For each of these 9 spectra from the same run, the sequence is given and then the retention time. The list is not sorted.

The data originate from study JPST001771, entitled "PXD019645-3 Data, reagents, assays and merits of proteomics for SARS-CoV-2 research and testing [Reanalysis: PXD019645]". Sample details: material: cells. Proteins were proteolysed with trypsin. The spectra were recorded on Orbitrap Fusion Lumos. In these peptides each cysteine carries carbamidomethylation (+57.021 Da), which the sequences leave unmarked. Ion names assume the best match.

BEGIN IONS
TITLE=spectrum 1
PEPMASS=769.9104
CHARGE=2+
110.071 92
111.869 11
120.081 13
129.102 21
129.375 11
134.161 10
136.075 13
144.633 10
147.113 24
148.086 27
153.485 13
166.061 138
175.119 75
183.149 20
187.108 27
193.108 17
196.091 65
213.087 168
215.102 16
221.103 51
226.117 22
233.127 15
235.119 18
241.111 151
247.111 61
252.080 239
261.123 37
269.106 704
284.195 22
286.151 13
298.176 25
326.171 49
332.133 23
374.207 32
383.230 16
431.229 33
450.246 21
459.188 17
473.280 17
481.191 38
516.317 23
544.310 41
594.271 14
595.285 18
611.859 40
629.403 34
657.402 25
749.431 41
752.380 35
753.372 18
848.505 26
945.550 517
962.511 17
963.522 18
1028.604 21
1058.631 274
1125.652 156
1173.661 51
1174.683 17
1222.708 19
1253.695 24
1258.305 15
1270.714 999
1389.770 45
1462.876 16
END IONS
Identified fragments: 1270.714 -> y12 | 269.106 -> b2 | 945.550 -> y9 | 1058.631 -> y10 | 213.087 -> internal PD | 241.111 -> a2 | 110.071 -> H immonium | 175.119 -> y1 | 1173.661 -> y11 | 326.171 -> internal PDI | 1389.770 -> y13-H2O | 749.431 -> y7 | 481.191 -> b4 | 187.108 -> internal VS | 848.505 -> y8 | 1253.695 -> y12-NH3 | 450.246 -> y4 | 235.119 -> internal HP | 473.280 -> y9 2+ | 383.230 -> internal PVSV | 594.271 -> b5 | 120.081 -> F immonium | 286.151 -> y3-NH3
Peptide candidates: {"MHPDIPVSVIFGAR": "99%"}
Recorded at 12.8 min

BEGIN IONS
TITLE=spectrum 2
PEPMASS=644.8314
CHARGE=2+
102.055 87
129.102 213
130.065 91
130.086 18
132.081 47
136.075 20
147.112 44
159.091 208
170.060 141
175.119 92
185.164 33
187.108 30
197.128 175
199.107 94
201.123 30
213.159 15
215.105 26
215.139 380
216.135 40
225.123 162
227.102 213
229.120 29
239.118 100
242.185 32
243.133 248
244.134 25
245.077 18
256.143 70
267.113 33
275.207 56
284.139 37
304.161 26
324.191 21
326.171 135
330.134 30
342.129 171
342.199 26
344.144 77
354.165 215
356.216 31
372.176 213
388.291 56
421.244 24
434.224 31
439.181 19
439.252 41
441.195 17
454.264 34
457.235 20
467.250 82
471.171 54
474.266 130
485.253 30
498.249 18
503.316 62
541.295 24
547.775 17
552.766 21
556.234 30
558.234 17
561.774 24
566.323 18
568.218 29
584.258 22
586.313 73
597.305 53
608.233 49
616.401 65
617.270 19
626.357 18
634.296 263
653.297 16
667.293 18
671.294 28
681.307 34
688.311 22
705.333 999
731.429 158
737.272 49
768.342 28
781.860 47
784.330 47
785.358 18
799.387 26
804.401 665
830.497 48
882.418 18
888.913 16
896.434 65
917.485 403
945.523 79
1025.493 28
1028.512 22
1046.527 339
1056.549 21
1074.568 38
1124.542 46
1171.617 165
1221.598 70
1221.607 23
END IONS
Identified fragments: 705.333 -> y6 | 804.401 -> y7 | 917.485 -> y8 | 215.139 -> a2 | 1046.527 -> y9 | 634.296 -> y5 | 243.133 -> b2 | 354.165 -> b3-H2O | 372.176 -> b3 | 225.123 -> b2-H2O | 474.266 -> y4 | 175.119 -> y1 | 102.055 -> a1 | 467.250 -> b4-H2O | 185.164 -> internal LV-CO | 356.216 -> internal LEL | 304.161 -> y2 | 342.199 -> internal ELV | 1028.512 -> y9-H2O | 688.311 -> y6-NH3 | 324.191 -> internal ELV-H2O | 457.235 -> y4-NH3 | 617.270 -> y5-NH3 | 566.323 -> b5-H2O | 213.159 -> internal LV
Peptide candidates: {"ELELVACGLER": "99%"}
Recorded at 11.4 min

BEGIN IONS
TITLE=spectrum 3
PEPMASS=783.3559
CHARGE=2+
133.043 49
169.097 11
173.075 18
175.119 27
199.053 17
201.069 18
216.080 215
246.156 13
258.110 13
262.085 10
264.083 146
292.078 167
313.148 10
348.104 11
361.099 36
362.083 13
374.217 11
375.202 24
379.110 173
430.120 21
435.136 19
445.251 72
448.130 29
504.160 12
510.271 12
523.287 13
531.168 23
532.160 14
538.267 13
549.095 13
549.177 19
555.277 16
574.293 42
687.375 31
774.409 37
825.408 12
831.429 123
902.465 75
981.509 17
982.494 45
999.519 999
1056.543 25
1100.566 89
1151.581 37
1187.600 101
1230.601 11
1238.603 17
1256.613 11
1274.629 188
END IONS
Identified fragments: 999.519 -> y10 | 1274.629 -> y13 | 379.110 -> b3 | 292.078 -> b2 | 264.083 -> a2 | 831.429 -> y8 | 1187.600 -> y12 | 1100.566 -> y11 | 902.465 -> y9 | 445.251 -> y4 | 133.043 -> a1 | 982.494 -> y10-NH3 | 574.293 -> y5 | 774.409 -> y7 | 361.099 -> b3-H2O | 687.375 -> y6 | 448.130 -> b4-H2O | 175.119 -> y1 | 549.177 -> b5-H2O | 981.509 -> y10-H2O | 555.277 -> internal PAGSIE | 246.156 -> y2 | 169.097 -> internal PA | 374.217 -> y3 | 1256.613 -> y13-H2O | 313.148 -> internal PAGS
Peptide candidates: {"CMSSTPAGSIEAQAR": "99%"}
Recorded at 6.7 min

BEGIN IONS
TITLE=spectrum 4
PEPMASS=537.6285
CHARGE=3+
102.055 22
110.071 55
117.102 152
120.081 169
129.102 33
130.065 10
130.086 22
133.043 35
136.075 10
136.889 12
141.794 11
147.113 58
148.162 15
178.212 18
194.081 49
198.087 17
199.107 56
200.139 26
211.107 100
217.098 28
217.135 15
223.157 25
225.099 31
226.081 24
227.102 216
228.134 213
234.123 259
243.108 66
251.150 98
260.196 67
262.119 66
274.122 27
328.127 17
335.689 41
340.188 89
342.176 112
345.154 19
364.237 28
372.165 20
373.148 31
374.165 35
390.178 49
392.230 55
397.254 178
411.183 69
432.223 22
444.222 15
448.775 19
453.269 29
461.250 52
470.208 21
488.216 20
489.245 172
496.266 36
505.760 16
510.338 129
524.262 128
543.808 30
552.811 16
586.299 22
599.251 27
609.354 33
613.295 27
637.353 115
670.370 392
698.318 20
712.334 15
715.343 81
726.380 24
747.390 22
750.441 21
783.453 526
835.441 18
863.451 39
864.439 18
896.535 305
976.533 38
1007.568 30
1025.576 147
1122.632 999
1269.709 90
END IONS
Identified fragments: 1122.632 -> y9 | 783.453 -> y6 | 670.370 -> y5 | 896.535 -> y7 | 234.123 -> internal NF-CO | 227.102 -> internal PE | 228.134 -> b2 | 397.254 -> y3 | 489.245 -> b4 | 120.081 -> F immonium | 1025.576 -> y8 | 510.338 -> y4 | 524.262 -> internal LCIH | 342.176 -> b3 | 211.107 -> b2-NH3 | 251.150 -> internal IH | 1269.709 -> y10 | 340.188 -> internal PEI | 715.343 -> b6 | 411.183 -> internal CIH | 260.196 -> y2 | 243.108 -> internal QN | 262.119 -> internal NF | 147.113 -> y1 | 199.107 -> internal PE-CO | 392.230 -> y6 2+ | 110.071 -> H immonium | 461.250 -> a4 | 390.178 -> internal QNF | 335.689 -> y5 2+ | 133.043 -> C(cam) immonium | 129.102 -> y1-H2O | 1007.568 -> y8-H2O | 453.269 -> internal PEIL | 274.122 -> internal LC | 200.139 -> a2 | 223.157 -> internal IH-CO | 726.380 -> internal PEILCI | 747.390 -> y12-H2O 2+ | 130.086 -> y1-NH3 | 586.299 -> b5 | 102.055 -> E immonium | 698.318 -> b6-NH3 | 488.216 -> internal NFPE | 448.775 -> y7 2+ | 552.811 -> y9-H2O 2+
Peptide candidates: {"VQNFPEILCIHLK": "99%"}
Recorded at 12.8 min

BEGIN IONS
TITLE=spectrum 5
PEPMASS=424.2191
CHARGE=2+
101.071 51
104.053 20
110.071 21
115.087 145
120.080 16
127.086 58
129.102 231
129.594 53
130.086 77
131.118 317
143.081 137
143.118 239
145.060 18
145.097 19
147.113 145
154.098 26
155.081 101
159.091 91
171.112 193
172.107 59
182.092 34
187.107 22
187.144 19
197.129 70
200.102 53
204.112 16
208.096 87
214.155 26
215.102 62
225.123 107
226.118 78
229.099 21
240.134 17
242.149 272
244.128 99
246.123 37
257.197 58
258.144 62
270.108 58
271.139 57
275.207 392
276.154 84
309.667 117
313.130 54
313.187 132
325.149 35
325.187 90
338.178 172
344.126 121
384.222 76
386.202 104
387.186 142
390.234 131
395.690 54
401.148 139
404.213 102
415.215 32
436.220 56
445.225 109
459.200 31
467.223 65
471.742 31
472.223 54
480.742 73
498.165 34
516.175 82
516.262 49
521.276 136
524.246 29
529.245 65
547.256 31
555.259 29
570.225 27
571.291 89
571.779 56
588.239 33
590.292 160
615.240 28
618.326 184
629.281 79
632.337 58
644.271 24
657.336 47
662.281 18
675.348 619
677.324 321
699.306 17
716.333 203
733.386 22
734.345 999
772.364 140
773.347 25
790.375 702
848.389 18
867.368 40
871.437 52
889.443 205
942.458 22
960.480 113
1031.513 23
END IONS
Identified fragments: 734.345 -> y6 | 677.324 -> y5 | 143.118 -> a2 | 129.102 -> y1-H2O | 716.333 -> y6-H2O | 171.112 -> b2 | 590.292 -> y4 | 147.113 -> y1 | 387.186 -> y3-NH3 | 386.202 -> y3-H2O | 404.213 -> y3 | 159.091 -> W immonium | 276.154 -> y2 | 130.086 -> y1-NH3 | 258.144 -> b3 | 101.071 -> Q immonium | 415.215 -> precursor-H2O 2+ | 459.200 -> internal GSWQ | 555.259 -> b5-NH3 | 240.134 -> b3-H2O
Peptide candidates: {"LGSWQEK": "99%"}
Recorded at 4.8 min

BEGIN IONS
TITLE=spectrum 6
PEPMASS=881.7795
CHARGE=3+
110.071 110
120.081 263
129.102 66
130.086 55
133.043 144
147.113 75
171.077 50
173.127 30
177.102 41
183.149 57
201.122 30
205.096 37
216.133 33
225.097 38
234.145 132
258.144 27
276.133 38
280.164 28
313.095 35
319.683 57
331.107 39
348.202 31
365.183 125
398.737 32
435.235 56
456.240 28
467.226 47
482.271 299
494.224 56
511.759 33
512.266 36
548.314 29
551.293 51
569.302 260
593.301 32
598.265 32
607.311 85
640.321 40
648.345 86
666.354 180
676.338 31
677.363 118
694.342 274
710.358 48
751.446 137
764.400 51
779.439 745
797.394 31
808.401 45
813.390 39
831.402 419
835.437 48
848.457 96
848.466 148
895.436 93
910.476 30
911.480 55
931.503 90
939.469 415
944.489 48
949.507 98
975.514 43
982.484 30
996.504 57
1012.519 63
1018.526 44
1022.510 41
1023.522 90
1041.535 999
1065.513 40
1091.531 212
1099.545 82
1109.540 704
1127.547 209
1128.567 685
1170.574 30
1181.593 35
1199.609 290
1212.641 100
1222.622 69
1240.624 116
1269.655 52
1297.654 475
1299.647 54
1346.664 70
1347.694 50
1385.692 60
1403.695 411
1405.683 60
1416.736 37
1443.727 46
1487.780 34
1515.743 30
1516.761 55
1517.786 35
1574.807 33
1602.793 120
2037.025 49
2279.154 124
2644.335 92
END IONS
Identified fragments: 1041.535 -> y9 | 779.439 -> b7 | 1109.540 -> b10-H2O | 1128.567 -> y10 | 1297.654 -> b12 | 831.402 -> y7 | 939.469 -> b8 | 1403.695 -> y13 | 482.271 -> b4 | 1199.609 -> y11 | 694.342 -> y6 | 120.081 -> F immonium | 569.302 -> b5 | 1127.547 -> b10 | 666.354 -> b6 | 133.043 -> C(cam) immonium | 751.446 -> a7 | 234.145 -> y2 | 365.183 -> y3 | 2279.154 -> b21 | 1602.793 -> b15 | 677.363 -> internal PLHSLE | 1240.624 -> b11 | 110.071 -> H immonium | 1212.641 -> a11 | 1023.522 -> y9-H2O | 648.345 -> b6-H2O | 607.311 -> y5 | 147.113 -> y1 | 1346.664 -> y12 | 1222.622 -> b11-H2O | 129.102 -> y1-H2O | 1385.692 -> y13-H2O | 435.235 -> internal SPLH | 494.224 -> y4 | 911.480 -> a8 | 130.086 -> y1-NH3 | 1516.761 -> y14 | 1269.655 -> a12 | 551.293 -> b5-H2O | 2037.025 -> b19 | 944.489 -> y8 | 467.226 -> internal HSLE | 177.102 -> internal GF-CO | 1022.510 -> b9-H2O | 640.321 -> b12-H2O 2+ | 813.390 -> y7-H2O | 276.133 -> internal GFA | 225.097 -> internal HS | 205.096 -> internal GF | 512.266 -> y9-H2O 2+ | 1181.593 -> y11-H2O | 216.133 -> y2-H2O | 511.759 -> b9-H2O 2+ | 348.202 -> internal PLH | 797.394 -> y22 3+ | 676.338 -> y6-H2O | 173.127 -> internal SL-CO | 201.122 -> internal SL | 1515.743 -> b14 | 548.314 -> internal PLHSL | 258.144 -> internal SLG
Peptide candidates: {"RPLDSPLCTSLGFASPLHSLEMSK": "99%"}
Recorded at 13.0 min

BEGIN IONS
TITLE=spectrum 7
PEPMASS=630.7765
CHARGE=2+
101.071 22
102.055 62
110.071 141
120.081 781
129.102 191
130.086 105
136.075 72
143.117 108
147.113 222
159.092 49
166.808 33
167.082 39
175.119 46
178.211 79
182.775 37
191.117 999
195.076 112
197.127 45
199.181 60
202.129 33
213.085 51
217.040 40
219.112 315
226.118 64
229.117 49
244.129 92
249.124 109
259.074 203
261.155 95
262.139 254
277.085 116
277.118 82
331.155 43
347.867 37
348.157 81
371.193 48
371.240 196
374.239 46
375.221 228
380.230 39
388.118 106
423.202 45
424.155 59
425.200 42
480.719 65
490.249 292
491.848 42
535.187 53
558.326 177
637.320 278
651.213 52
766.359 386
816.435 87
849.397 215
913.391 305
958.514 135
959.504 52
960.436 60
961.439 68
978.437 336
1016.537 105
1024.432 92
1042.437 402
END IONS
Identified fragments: 191.117 -> a2 | 120.081 -> F immonium | 1042.437 -> y8 | 766.359 -> y6 | 978.437 -> y8-CH4SO | 219.112 -> b2 | 913.391 -> y7 | 490.249 -> y4 | 637.320 -> y5 | 262.139 -> y2 | 375.221 -> y3 | 147.113 -> y1 | 849.397 -> y7-CH4SO | 259.074 -> internal EM[Oxidation]-H2O | 129.102 -> y1-H2O | 277.085 -> internal EM[Oxidation] | 249.124 -> internal FE-CO | 130.086 -> y1-NH3 | 1024.432 -> y8-H2O | 244.129 -> y2-H2O | 277.118 -> internal FE | 348.157 -> b3 | 102.055 -> E immonium | 424.155 -> internal FEM[Oxidation] | 229.117 -> internal DL
Peptide candidates: {"AFEM[Oxidation]EFDLDK": "99%"}
Recorded at 10.4 min

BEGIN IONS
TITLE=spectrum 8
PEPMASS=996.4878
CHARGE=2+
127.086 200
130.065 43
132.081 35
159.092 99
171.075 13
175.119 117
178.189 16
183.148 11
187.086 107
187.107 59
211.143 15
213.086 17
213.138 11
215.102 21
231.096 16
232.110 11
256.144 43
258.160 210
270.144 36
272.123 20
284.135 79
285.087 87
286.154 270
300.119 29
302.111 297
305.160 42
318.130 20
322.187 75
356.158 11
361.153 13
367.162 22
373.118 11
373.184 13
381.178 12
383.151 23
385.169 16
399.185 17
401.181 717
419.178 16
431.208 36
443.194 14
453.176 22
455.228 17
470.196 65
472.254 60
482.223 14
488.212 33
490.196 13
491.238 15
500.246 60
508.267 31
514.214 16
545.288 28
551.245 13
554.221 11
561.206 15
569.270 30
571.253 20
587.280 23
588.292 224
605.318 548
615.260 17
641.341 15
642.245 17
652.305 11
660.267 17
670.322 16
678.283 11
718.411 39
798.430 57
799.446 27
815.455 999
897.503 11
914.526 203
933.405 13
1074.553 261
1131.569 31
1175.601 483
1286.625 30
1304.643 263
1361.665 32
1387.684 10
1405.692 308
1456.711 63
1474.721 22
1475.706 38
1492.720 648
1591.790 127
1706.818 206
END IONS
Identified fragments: 815.455 -> y6 | 401.181 -> b3 | 1492.720 -> y12 | 605.318 -> y4 | 1175.601 -> y9 | 1405.692 -> y11 | 302.111 -> internal WD | 286.154 -> b2 | 1304.643 -> y10 | 1074.553 -> y8 | 588.292 -> y4-NH3 | 258.160 -> a2 | 1706.818 -> y14 | 914.526 -> y7 | 1591.790 -> y13 | 175.119 -> y1 | 159.092 -> W immonium | 322.187 -> y2 | 500.246 -> b4 | 472.254 -> a4 | 187.107 -> internal VS | 798.430 -> y6-NH3 | 305.160 -> y2-NH3 | 1475.706 -> y12-NH3 | 431.208 -> internal PWF | 488.212 -> internal WDVS | 508.267 -> y3 | 1286.625 -> y10-H2O | 569.270 -> b5-H2O | 300.119 -> internal STE-H2O | 587.280 -> b5 | 1474.721 -> y12-H2O | 215.102 -> internal DV | 318.130 -> internal STE | 213.086 -> internal TE-H2O | 231.096 -> internal TE | 670.322 -> b6-H2O | 419.178 -> internal STET | 211.143 -> internal PL | 491.238 -> y3-NH3 | 641.341 -> internal PLPWF | 373.184 -> a3 | 361.153 -> internal TCV | 490.196 -> internal ETCV | 183.148 -> internal PL-CO | 897.503 -> y7-NH3
Peptide candidates: {"VWDVSTETCVPLPWFR": "99%"}
Recorded at 16.5 min

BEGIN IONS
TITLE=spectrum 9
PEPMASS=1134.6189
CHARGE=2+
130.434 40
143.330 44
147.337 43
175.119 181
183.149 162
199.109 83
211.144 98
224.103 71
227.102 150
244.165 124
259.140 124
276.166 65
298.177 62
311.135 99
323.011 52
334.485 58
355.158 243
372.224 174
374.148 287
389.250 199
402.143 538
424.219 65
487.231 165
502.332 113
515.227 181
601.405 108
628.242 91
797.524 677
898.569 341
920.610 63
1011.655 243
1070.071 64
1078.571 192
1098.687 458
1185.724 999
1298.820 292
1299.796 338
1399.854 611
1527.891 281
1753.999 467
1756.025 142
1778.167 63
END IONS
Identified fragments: 1185.724 -> y11 | 797.524 -> y7 | 1399.854 -> y13 | 402.143 -> internal PSGC | 1753.999 -> y16 | 1098.687 -> y10 | 898.569 -> y8 | 1298.820 -> y12 | 1527.891 -> y14 | 1011.655 -> y9 | 355.158 -> internal PEQ | 389.250 -> y3 | 175.119 -> y1 | 515.227 -> b5 | 372.224 -> y3-NH3 | 487.231 -> a5 | 183.149 -> a2 | 227.102 -> internal PE | 259.140 -> y2-NH3 | 502.332 -> y4 | 601.405 -> y5 | 211.144 -> b2 | 628.242 -> internal PSGCPE | 199.109 -> internal TP | 276.166 -> y2 | 298.177 -> b3
Peptide candidates: {"IPSGCPEQTLSSLTPVVILTR": "99%"}
Recorded at 15.9 min